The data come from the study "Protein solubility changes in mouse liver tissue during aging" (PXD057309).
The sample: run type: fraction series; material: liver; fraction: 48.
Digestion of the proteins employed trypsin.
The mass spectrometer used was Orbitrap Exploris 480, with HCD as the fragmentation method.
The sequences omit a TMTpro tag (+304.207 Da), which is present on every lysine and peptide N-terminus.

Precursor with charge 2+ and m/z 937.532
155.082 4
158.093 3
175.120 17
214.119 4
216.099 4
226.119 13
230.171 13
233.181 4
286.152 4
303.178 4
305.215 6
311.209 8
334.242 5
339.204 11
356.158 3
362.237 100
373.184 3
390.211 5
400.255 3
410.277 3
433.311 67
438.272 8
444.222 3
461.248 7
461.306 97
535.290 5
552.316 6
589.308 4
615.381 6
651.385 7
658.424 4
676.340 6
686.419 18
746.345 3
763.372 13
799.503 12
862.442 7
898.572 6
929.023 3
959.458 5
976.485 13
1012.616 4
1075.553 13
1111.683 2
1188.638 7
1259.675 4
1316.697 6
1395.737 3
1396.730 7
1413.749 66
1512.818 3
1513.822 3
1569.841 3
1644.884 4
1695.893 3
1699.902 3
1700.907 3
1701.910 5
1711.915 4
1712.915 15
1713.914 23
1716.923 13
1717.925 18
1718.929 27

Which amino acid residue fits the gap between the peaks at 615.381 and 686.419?
The spacing of 71.038 matches alanine (A), whose residue mass is 71.037.

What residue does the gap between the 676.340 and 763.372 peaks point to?
The match is serine (S): gap 87.032, residue mass 87.032.

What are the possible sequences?
GVPGAIVNVSSQASQR
Estimated probability: 99%

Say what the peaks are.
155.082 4 int. PG
158.093 3 y1-NH3
175.120 17 y1
214.119 4 int. VN
216.099 4 int. SQ
226.119 13 int. PGA
230.171 13 unknown
233.181 4 unknown
286.152 4 y2-NH3
303.178 4 y2
305.215 6 whole tag
311.209 8 unknown
334.242 5 a1
339.204 11 int. PGAI
356.158 3 unknown
362.237 100 b1
373.184 3 y3-NH3
390.211 5 y3
400.255 3 unknown
410.277 3 unknown
433.311 67 a2
438.272 8 int. PGAIV
444.222 3 y4-NH3
461.248 7 y4
461.306 97 b2
535.290 5 unknown
552.316 6 int. PGAIVN
589.308 4 y5
615.381 6 b4
651.385 7 unknown
658.424 4 a5
676.340 6 y6
686.419 18 b5
746.345 3 y7-NH3
763.372 13 y7
799.503 12 b6
862.442 7 y8
898.572 6 b7
929.023 3 precursor-NH3 2+
959.458 5 y9-NH3
976.485 13 y9
1012.616 4 b8
1075.553 13 y10
1111.683 2 b9
1188.638 7 y11
1259.675 4 y12
1316.697 6 y13
1395.737 3 y14-H2O
1396.730 7 y14-NH3
1413.749 66 y14
1512.818 3 y15
1513.822 3 y15 iso1
1569.841 3 unknown
1644.884 4 unknown
1695.893 3 unknown
1699.902 3 unknown
1700.907 3 unknown
1701.910 5 unknown
1711.915 4 unknown
1712.915 15 unknown
1713.914 23 unknown
1716.923 13 unknown
1717.925 18 unknown
1718.929 27 unknown

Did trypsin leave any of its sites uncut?
None present.

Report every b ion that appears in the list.
b1, b2, b4, b5, b6, b7, b8 and b9.

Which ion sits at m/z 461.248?
Ion y4 is the peak at m/z 461.248: the last 4 residues (ASQR), charge 1+.

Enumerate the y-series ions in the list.
y1, y2, y3, y4, y5, y6, y7, y8, y9, y10, y11, y12, y13, y14 and y15.